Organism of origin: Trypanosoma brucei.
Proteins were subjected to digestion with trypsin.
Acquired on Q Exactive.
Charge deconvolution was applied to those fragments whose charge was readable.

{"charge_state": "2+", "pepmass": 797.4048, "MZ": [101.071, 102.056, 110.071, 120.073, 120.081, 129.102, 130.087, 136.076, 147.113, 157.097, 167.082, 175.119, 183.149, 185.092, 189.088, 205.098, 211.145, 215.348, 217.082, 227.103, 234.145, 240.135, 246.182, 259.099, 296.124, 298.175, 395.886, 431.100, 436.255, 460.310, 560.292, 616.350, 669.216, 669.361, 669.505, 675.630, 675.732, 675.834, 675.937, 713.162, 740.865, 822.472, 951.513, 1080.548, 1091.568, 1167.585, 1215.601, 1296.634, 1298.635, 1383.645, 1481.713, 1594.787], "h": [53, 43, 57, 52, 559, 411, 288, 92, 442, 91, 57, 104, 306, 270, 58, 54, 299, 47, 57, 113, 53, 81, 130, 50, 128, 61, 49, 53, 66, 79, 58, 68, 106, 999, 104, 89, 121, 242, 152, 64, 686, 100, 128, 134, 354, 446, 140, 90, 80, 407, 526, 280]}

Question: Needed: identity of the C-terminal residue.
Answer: K = lysine.

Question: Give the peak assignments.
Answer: 147.11 is y1; 246.18 is y2; 460.31 is y4; 822.47 is y7; 951.51 is y8; 1080.55 is y9; 1167.59 is y10; 1296.63 is y11; 1383.65 is y12; 740.87 is y13 2+; 211.15 is b2; 298.18 is b3; 129.10 is y1-H2O; 130.09 is y1-NH3; 183.15 is a2; 157.10 is int(PS-CO); 167.08 is int(PS-H2O); 185.09 is int(PS); 189.09 is int(SE-CO); 217.08 is int(SE); 102.06 is imm. E; 120.08 is imm. F

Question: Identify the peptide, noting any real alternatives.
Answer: LPSESEETNFTLVK
Reliability: 0.99

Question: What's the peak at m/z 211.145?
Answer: m/z 211.145 is identified as b2, representing the first 2 residues (LP), charge 1+.

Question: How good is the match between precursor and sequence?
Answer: By calculation the m/z is 797.4040, which means an error of +1.1 ppm.

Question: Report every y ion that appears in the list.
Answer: y1, y2, y4, y7, y8, y9, y10, y11, y12 and y13.